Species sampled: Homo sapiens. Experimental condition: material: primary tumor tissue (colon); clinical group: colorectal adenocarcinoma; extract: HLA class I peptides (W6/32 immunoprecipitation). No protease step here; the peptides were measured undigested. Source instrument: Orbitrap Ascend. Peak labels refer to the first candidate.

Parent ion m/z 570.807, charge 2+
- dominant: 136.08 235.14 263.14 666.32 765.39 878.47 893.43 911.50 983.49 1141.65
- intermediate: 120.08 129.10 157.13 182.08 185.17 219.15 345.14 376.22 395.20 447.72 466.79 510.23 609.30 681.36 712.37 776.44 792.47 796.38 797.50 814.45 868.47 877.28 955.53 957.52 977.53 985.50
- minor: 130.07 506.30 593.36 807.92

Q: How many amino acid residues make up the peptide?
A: The peptide has 10 residues.

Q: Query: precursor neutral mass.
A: The calculation (m/z − 1.00728) × 2 returns 1139.599 Da.

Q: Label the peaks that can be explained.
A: 182.08 -> y1, 395.20 -> y3, 510.23 -> y4, 609.30 -> y5, 666.32 -> y6, 765.39 -> y7, 878.47 -> y8, 977.53 -> y9, 263.14 -> b2, 376.22 -> b3, 235.14 -> a2, 136.08 -> Imm-Y

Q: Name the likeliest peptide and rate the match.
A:
1. YVLVGVDGRY - 0.99

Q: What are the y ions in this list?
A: y1, y3, y4, y5, y6, y7, y8 and y9.

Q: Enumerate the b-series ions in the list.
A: b2 and b3.

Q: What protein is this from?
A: Gamma-tubulin complex component 2 (TUBGCP2, Q9BSJ2), residues 223 to 232.